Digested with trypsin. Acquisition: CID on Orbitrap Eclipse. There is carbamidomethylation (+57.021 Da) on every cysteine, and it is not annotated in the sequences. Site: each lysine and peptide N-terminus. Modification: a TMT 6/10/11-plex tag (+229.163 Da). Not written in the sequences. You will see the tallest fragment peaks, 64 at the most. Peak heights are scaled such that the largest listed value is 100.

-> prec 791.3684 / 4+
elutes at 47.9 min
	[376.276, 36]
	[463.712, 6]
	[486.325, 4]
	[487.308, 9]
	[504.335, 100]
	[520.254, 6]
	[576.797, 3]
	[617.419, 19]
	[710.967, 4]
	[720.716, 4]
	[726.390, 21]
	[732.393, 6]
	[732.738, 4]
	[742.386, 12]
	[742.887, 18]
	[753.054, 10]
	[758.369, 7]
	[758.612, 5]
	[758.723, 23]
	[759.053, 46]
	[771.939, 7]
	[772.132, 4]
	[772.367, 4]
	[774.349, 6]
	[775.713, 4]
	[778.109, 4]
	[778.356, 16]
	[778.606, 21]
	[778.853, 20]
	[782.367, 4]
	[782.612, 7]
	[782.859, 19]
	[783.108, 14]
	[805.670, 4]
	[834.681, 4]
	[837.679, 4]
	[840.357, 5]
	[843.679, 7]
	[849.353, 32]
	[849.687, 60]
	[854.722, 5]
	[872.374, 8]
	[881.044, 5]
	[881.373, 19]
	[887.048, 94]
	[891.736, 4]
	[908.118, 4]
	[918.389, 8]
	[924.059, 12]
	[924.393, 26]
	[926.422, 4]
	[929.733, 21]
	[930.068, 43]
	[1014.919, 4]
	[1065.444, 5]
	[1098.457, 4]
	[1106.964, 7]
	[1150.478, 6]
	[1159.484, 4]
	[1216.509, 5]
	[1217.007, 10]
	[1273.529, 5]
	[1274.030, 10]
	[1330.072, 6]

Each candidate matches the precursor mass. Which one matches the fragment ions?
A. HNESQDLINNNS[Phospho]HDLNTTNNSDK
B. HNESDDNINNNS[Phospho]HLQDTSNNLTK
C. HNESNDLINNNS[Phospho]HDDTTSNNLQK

Answer: C
b and y ion matches: 2 for A, 2 for B and 16 for C.

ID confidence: fairly confident
Peak annotations:
y1	376.276
y2	504.335
y3	617.419
b6	926.422
b6^2+	463.712
b7^2+	520.254
b8^2+	576.797
b15^2+	1014.919
b16^2+	1065.444
b18^2+	1159.484
b19^2+	1216.509
b20^2+	1273.529
b20^3+	849.353
b21^2+	1330.072
b21^3+	887.048
b22^3+	929.733
y2-18	486.325
y2-17	487.308
b12-98^2+	782.367
b17-18^2+	1106.964
b18-18^2+	1150.478
b20^3+ M+1	849.687
b22^3+ M+1	930.068
b19^2+ M+1	1217.007
b20^2+ M+1	1274.030